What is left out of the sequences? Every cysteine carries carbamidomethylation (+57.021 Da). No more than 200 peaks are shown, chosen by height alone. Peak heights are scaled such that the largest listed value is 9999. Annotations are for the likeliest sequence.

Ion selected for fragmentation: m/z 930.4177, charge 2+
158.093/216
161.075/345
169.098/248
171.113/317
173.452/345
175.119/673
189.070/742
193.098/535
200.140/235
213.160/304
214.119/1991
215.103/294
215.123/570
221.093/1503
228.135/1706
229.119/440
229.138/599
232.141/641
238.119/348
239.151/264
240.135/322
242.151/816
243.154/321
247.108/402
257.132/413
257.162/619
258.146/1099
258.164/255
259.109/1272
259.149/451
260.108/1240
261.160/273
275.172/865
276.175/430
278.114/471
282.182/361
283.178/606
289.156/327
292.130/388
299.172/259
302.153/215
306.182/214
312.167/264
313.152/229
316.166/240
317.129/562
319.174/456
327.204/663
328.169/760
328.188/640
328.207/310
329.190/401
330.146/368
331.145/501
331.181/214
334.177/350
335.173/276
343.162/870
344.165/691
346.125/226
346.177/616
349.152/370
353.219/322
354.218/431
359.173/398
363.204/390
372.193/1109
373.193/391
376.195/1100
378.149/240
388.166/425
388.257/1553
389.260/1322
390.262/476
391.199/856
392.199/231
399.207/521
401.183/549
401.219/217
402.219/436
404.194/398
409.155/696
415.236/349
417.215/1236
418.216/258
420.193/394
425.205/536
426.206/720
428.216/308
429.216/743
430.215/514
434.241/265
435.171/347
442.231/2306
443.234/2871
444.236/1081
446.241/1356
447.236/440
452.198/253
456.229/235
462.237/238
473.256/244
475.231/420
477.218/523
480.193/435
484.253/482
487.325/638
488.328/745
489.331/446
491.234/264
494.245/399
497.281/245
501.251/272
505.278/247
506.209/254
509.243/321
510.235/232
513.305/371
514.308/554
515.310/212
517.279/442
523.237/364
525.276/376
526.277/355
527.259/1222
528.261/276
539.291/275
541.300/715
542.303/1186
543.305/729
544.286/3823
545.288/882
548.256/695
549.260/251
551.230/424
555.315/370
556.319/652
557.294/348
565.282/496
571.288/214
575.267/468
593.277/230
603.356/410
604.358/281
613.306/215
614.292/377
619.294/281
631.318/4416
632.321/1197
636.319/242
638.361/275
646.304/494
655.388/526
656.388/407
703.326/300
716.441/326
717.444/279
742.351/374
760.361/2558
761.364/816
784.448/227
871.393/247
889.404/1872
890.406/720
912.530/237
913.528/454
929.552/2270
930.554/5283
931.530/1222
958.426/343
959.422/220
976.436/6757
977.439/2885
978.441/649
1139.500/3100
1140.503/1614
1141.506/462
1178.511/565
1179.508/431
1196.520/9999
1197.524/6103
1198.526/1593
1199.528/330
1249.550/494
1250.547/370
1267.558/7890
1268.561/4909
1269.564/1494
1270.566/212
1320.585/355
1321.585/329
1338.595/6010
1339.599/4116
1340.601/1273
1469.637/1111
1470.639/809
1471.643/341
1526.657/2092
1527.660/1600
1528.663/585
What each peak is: {"158.093": "y1-17", "161.075": "internal GM-28", "169.098": "internal PA", "171.113": "internal GI", "175.119": "y1", "189.070": "internal GM", "193.098": "a2", "221.093": "b2", "228.135": "internal GIG", "229.138": "internal GIG 13C", "232.141": "y2", "260.108": "internal GMA", "292.130": "internal AGY", "302.153": "internal IGM", "306.182": "a3", "313.152": "internal SPAG", "316.166": "b3-18", "319.174": "y3", "331.145": "internal GMAA", "334.177": "b3", "346.125": "internal SEE", "359.173": "internal GIGM", "363.204": "a4", "373.193": "internal IGMA", "376.195": "y4", "391.199": "b4", "392.199": "b4 13C", "447.236": "y5", "527.259": "y6-17", "528.261": "y6-17 13C", "544.286": "y6", "545.288": "y6 13C", "565.282": "a6", "575.267": "b6-18", "593.277": "b6", "613.306": "y7-18", "614.292": "y7-17", "631.318": "y7", "632.321": "y7 13C", "646.304": "b7-18", "703.326": "b8-18", "742.351": "y8-18", "760.361": "y8", "761.364": "y8 13C", "871.393": "y9-18", "889.404": "y9", "890.406": "y9 13C", "958.426": "y10-18", "959.422": "y10-18 13C", "976.436": "y10", "977.439": "y10 13C", "978.441": "y10 13C2", "1139.500": "y11", "1140.503": "y11 13C", "1141.506": "y11 13C2", "1178.511": "y12-18", "1179.508": "y12-18 13C", "1196.520": "y12", "1197.524": "y12 13C", "1198.526": "y12 13C2", "1199.528": "y12 13C3", "1249.550": "y13-18", "1250.547": "y13-18 13C", "1267.558": "y13", "1268.561": "y13 13C", "1269.564": "y13 13C2", "1270.566": "y13 13C3", "1320.585": "y14-18", "1321.585": "y14-18 13C", "1338.595": "y14", "1339.599": "y14 13C", "1340.601": "y14 13C2", "1469.637": "y15", "1470.639": "y15 13C", "1471.643": "y15 13C2", "1526.657": "y16", "1527.660": "y16 13C", "1528.663": "y16 13C2"}
Matches:
- YGIGMAAGYSEESPAGSGR (near certain, 99%)
Explained intensity: 60% | Bond coverage: 17 of 18 | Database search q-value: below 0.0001 | Protein's organism: Fusobacterium nucleatum

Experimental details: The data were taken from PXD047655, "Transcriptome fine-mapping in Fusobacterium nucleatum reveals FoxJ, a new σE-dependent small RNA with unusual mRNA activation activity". Organism: Fusobacterium nucleatum subsp. nucleatum ATCC 23726. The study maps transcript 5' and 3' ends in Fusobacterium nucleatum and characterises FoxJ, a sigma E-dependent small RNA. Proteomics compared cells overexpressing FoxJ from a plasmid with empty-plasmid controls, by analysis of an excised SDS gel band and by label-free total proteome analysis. Experimental condition: strain: ATCC 23726; material: cells; genome: NZ_CP028109.1. Digest: trypsin. Spectra from Orbitrap Fusion, fragmentation method HCD.